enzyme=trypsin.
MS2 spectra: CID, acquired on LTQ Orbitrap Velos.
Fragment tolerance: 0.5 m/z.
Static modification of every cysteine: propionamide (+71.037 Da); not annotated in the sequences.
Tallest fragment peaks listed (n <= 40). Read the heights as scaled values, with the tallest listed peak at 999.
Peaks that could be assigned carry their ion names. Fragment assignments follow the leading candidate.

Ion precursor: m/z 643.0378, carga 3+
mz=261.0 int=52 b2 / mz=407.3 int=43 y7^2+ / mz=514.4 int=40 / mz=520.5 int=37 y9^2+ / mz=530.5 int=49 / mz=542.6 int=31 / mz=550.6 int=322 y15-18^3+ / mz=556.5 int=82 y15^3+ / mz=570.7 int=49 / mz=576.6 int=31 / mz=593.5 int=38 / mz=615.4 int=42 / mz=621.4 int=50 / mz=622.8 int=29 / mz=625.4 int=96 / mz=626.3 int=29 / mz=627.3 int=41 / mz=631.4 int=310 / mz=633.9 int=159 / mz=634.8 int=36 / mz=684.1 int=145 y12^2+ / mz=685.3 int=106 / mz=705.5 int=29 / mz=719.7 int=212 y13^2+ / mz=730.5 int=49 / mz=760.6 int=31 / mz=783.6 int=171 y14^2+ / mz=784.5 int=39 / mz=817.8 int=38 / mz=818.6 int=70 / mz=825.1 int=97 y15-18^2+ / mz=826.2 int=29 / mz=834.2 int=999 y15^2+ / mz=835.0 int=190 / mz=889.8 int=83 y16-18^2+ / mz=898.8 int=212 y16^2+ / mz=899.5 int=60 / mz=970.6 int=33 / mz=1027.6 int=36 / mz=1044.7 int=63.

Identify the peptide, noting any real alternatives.
#1 METQATLILIKPDGLKR, probability 99%